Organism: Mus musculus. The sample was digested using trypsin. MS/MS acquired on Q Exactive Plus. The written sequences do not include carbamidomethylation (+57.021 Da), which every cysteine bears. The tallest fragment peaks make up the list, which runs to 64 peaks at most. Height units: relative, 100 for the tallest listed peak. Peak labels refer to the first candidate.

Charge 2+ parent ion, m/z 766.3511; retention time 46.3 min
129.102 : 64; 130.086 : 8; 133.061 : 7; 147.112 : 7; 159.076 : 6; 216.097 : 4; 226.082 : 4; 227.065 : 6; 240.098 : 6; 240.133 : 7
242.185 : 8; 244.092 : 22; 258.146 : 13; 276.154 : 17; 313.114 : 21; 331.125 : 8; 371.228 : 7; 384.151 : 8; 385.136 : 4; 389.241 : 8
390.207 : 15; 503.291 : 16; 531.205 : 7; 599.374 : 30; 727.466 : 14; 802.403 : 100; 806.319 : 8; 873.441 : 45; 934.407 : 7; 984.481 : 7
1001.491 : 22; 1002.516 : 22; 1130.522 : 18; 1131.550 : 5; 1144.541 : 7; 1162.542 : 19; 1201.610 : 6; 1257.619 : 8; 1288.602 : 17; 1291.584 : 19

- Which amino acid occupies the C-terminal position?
  R, arginine.

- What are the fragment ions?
  y3 +SQR (390.207), y4 +L (503.291), y7 +PSD (802.403), y8 +A (873.441), y9 +Q (1001.491), y10 +E (1130.522), y12 +SA (1288.602), b2 +DQ (244.092), b3 +S (331.125), b5 +AE (531.205), y9-NH3 (984.481), b2-H2O (226.082), b2-NH3 (227.065), b3-H2O (313.114), b4-H2O (384.151), b4-NH3 (385.136), a2 (216.097), int SA (159.076)

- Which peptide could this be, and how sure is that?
  DQSAEQAPSDLSQR
Probability: 99%

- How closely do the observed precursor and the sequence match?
  With a calculated m/z of 766.3528, the error comes to -2.2 ppm.

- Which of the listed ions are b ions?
  b2, b3 and b5.

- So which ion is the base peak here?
  The signal at m/z 802.403 corresponds to y7, namely the last 7 residues (PSDLSQR), charge 1+.

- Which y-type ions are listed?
  y3, y4, y7, y8, y9, y10 and y12.